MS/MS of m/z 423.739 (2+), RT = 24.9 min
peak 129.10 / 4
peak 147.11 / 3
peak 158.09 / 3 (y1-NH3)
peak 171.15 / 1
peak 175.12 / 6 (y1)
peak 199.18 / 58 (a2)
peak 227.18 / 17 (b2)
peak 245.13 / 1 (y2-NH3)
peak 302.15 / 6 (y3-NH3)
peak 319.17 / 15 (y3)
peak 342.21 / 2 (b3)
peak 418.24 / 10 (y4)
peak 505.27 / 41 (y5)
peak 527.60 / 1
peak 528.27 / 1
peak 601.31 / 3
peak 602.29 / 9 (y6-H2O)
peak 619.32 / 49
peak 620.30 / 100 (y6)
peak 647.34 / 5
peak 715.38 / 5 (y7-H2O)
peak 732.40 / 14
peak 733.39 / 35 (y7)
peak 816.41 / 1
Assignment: ILN(deam)SVGSR
How sure: 99%
Modified residues: deamidation on N3
Formula: C35H63N11O13
Cleavages seen: 6 of 7
Neutral mass: 845.463 Da
Order not shown by the fragments: G6-S7

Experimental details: Derived from Homo sapiens. Digest: trypsin. These are HCD spectra.